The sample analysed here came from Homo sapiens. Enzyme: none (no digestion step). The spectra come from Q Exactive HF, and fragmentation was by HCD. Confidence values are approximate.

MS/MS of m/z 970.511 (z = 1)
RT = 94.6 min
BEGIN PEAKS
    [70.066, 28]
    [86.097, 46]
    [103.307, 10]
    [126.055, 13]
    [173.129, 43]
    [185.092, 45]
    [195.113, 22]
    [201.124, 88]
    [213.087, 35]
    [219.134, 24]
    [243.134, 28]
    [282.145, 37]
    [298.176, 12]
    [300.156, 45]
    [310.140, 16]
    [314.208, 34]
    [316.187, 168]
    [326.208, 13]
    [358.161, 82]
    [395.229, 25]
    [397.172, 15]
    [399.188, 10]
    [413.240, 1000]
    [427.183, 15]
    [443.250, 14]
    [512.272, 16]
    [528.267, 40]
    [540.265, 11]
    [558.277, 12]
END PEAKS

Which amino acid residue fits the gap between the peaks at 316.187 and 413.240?
The interval measures 97.053 and matches proline (P), residue mass 97.053.

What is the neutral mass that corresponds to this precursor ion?
Multiplying (m/z − 1.00728) by 1 gives a neutral mass of 969.504 Da.

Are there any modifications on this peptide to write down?
The answer is no.

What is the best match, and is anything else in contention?
SILEDPPSI - near certain

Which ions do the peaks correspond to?
imm P	70.066
imm L/I	86.097
a2	173.129
internal PS	185.092
internal PP	195.113
b2	201.124
internal DP	213.087
y2	219.134
internal LE	243.134
internal PPS	282.145
y3-H2O	298.176
internal DPP	310.140
b3	314.208
y3	316.187
internal LED	358.161
y4-H2O	395.229
internal DPPS	397.172
y4	413.240
b4	443.250
y5	528.267
b5-H2O	540.265
b5	558.277